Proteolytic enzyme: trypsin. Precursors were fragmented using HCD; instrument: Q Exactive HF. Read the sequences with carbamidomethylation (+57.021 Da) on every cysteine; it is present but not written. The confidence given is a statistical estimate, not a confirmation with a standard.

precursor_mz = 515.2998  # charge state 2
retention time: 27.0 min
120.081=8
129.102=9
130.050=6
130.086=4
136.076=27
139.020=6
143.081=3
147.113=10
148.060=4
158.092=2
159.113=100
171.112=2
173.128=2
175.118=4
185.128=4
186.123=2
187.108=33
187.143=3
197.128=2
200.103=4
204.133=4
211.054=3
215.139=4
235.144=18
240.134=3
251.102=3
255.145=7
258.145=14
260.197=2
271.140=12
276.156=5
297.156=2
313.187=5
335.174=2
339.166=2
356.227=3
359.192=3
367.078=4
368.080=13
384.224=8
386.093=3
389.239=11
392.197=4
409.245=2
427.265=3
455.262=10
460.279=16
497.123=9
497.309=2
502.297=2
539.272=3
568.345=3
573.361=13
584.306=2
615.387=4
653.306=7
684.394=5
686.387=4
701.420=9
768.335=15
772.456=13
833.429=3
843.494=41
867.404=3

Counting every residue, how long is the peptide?
10 residues.

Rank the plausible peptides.
SVAAQIALEK - firm

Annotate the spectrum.
a2 = 159.113, y8 = 843.494, b2 = 187.108, y4 = 460.279, b3 = 258.145, y7 = 772.456, y5 = 573.361, AAQ internal = 271.140, y3 = 389.239, y1 = 147.113, y6 = 701.420, y1-H2O = 129.102, AAQI internal = 384.224, AQI internal = 313.187, y6-NH3 = 684.394, y2 = 276.156, IA internal = 185.128, y1-NH3 = 130.086, AQ internal = 200.103, b3-H2O = 240.134, AA internal = 143.081, VA internal = 171.112

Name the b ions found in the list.
b2 and b3.